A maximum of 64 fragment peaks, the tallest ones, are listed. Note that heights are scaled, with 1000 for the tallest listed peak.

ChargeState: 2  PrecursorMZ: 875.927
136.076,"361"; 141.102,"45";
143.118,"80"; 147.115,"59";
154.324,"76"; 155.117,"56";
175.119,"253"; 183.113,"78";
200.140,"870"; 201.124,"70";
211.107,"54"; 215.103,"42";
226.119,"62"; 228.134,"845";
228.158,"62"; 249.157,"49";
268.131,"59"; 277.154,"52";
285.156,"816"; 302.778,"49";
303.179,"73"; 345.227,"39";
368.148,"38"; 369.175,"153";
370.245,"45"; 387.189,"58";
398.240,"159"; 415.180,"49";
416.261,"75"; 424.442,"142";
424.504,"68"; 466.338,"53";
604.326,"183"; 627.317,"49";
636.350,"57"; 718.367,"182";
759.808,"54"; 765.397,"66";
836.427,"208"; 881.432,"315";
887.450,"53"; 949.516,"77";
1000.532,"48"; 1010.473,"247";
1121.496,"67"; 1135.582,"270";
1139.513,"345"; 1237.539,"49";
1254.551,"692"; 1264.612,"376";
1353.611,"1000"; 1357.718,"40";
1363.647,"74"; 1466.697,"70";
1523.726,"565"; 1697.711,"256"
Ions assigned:
136.076	imm(Y)
175.119	y1
200.140	a2
211.107	b2-17
215.103	internal-VD
228.134	b2
268.131	b3-17
285.156	b3
303.179	y2
370.245	a4
398.240	b4
416.261	y3
604.326	y5
718.367	y6
881.432	y7
1010.473	y8
1121.496	y9-18
1139.513	y9
1254.551	y10
1353.611	y11
1466.697	y12
1523.726	y13
Putative IDs:
* NIGIVDEEYNGMLQR (high)
Modified residues: none; Calculated monoisotopic mass: 1749.8356 Da; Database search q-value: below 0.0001; Neutral mass: 1749.839 Da; Residues whose order the peaks leave open: N1-I2, G11-M12

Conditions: Sample organism: Drosophila melanogaster. Recorded for this sample: material: flight muscle. Proteins were proteolysed with trypsin. MS2 spectra: HCD, acquired on Q Exactive HF.